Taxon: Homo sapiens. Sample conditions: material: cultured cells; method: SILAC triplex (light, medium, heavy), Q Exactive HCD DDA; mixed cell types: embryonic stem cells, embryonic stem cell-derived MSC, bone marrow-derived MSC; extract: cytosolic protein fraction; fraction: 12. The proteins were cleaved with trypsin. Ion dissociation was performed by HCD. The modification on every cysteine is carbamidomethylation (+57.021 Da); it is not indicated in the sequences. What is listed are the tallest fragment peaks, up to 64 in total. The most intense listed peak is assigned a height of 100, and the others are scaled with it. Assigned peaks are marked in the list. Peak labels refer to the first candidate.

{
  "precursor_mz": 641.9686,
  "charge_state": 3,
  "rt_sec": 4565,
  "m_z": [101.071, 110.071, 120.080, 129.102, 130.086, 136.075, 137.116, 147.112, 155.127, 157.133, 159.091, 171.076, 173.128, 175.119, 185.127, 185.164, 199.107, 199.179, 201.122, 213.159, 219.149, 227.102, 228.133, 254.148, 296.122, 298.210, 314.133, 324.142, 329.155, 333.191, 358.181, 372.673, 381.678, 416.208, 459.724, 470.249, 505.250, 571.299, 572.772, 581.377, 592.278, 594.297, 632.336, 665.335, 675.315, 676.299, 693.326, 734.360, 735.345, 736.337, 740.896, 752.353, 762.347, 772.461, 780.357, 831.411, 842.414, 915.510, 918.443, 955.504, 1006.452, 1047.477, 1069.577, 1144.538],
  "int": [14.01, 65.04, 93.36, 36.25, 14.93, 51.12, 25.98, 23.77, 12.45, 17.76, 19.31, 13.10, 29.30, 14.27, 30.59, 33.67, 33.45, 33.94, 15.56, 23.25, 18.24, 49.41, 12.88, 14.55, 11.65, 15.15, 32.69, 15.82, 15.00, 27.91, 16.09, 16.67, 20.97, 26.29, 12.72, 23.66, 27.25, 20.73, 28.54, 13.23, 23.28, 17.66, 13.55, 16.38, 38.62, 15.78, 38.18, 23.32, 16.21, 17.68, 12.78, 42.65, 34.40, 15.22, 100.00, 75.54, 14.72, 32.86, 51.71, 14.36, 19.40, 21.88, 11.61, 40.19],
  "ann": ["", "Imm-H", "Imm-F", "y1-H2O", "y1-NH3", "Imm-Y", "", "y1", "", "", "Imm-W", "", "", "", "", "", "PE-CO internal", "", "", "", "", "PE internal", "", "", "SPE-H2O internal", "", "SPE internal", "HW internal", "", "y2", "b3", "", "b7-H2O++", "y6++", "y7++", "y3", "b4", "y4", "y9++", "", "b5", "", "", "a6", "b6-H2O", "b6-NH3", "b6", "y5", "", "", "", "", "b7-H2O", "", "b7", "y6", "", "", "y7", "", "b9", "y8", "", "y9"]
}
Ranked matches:
1) (carb)-RTGFSTSPESPYTHWK [secure, 99%]
Calculated mass: 1922.8911 Da | Error: -3.7 ppm | Share of listed intensity explained: 67% | Protein match: Protein arginine N-methyltransferase 1 (PRMT1, Q99873) | Location: 298-313 | Taxon: Homo sapiens | Precursor neutral mass: 1922.884 Da | Order taken from the database: R1-G3